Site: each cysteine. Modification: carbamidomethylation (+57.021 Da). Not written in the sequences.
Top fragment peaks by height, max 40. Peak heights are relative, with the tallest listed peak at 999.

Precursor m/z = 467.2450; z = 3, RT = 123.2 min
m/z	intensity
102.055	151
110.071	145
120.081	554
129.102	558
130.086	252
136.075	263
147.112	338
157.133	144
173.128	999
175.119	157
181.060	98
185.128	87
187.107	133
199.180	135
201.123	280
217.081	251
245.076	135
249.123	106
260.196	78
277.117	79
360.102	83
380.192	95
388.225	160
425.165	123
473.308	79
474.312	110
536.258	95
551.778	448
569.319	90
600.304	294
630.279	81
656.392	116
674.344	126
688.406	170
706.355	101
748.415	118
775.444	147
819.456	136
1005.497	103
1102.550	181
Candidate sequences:
1) SLPPDDFRPVEK: 0.90
PTMs: none
Theoretical neutral mass: 1398.7143 Da
Mass error: -0.8 ppm
Intensity explained: 59%
Cleavages seen: 5 of 11
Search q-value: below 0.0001
From protein: Myelin expression factor 2 (myef2, Q32PS6)
Measured neutral mass: 1398.713 Da
Assignments: 147.112: y(1); 775.444: y(6); 388.225: y(6)(2+); 1005.497: y(8); 1102.550: y(9); 551.778: y(9)(2+); 600.304: y(10)(2+); 201.123: b(2); 129.102: y(1)-18; 130.086: y(1)-17; 173.128: a(2); 425.165: PPDD internal; 102.055: Imm-E; 120.081: Imm-F

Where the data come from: Taxonomy: Danio rerio. Protease: trypsin. Instrument | Q Exactive.